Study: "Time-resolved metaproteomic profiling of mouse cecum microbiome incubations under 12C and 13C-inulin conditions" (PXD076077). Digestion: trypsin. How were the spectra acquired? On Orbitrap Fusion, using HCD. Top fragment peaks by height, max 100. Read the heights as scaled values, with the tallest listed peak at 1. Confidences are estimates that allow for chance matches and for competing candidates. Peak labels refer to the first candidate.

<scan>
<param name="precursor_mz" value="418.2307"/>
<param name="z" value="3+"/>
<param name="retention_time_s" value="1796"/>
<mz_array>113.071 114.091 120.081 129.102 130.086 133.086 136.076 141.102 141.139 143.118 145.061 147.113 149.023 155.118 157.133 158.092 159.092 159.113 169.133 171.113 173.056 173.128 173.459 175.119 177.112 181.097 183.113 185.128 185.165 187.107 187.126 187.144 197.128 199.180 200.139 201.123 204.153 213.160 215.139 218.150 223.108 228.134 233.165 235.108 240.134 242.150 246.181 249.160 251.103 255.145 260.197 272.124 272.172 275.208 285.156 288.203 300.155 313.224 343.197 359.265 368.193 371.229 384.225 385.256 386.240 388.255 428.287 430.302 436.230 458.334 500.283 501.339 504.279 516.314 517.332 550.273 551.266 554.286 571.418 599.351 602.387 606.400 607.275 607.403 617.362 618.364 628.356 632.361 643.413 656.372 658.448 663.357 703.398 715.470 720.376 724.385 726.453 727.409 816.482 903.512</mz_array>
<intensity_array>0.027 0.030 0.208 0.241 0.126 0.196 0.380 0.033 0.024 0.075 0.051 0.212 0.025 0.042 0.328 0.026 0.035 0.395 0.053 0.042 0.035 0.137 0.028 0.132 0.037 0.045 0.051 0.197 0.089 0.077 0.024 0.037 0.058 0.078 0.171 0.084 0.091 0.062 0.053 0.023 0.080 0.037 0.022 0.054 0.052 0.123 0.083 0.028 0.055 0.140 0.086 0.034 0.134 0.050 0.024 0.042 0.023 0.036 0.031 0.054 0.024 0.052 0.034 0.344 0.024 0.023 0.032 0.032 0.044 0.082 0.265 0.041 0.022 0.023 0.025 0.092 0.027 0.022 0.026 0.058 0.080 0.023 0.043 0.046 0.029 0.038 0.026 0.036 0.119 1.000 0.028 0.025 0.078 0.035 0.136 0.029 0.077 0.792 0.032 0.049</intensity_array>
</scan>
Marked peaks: 129.102 (y1-H2O), 130.086 (y1-NH3), 136.076 (immonium Y), 147.113 (y1), 159.113 (a2), 187.107 (b2), 275.208 (y2), 343.197 (y6-H2O(2+)), 386.240 (y3-H2O), 517.332 (y4), 632.361 (y5), 703.398 (y6), 816.482 (y7), 903.512 (y8)
Leading candidate: SVYSIADIEKK (confidence 0.99)
Modified residues: none | Mass error: -0.6 ppm | Explained intensity: 19% | Measured neutral mass: 1251.670 Da | Stretches of unproven order: S1-V2, I8-E9